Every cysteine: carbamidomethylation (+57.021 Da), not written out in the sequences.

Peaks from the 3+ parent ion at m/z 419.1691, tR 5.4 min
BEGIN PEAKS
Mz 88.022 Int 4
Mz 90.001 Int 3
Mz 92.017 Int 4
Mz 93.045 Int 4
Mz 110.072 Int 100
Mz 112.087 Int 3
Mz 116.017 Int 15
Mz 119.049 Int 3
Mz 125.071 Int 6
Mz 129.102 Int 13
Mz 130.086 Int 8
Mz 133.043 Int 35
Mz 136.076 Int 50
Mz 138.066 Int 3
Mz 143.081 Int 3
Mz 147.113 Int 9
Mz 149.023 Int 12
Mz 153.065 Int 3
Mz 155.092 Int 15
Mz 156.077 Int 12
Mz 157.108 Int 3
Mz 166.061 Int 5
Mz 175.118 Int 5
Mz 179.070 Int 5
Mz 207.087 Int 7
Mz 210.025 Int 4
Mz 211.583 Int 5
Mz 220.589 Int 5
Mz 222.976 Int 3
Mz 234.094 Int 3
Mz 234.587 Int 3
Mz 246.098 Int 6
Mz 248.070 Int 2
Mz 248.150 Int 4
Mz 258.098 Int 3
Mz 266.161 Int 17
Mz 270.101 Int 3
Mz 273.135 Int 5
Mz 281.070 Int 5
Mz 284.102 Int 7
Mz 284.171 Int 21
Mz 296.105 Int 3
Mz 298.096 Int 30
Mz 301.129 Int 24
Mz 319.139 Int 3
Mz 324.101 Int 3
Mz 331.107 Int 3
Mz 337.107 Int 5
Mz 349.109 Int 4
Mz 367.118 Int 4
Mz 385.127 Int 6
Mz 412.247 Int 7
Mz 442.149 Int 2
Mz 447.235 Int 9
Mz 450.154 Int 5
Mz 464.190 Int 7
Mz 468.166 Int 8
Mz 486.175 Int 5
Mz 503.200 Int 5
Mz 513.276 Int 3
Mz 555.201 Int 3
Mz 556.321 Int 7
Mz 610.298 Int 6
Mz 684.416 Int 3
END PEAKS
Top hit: HCSTCYYHK [very strong, 99%]
Formula: C53H74N16O16S2 | Calculated mass: 1254.4910 Da | Matched intensity: 64% | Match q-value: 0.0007 | Taxon: Homo sapiens | Cleavage: one end was not made by the enzyme
Ion assignments:
m/z 147.113: y1+
m/z 284.171: y2+
m/z 447.235: y3+
m/z 610.298: y4+
m/z 298.096: b2+
m/z 385.127: b3+
m/z 486.175: b4+
m/z 555.201: b8++
m/z 129.102: y1-H2O+
m/z 130.086: y1-NH3+
m/z 266.161: y2-H2O+
m/z 367.118: b3-H2O+
m/z 468.166: b4-H2O+
m/z 234.587: b4-H2O++
m/z 270.101: a2+
m/z 248.070: internal CS
m/z 273.135: internal YH-CO
m/z 296.105: internal CY-CO
m/z 301.129: internal YH
m/z 324.101: internal CY
m/z 464.190: internal YYH
m/z 110.072: immonium H
m/z 133.043: immonium C(cam)
m/z 136.076: immonium Y

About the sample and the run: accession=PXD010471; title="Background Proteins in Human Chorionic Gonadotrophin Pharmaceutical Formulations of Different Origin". Sample from Homo sapiens. Formulations dissolved in 50 mM TEAB, reduced with DTT, alkylated with iodoacetamide, trypsin-digested overnight; LC-MS/MS on a Q Exactive. Proteolytic enzyme: trypsin. Recorded with HCD fragmentation (instrument: Q Exactive).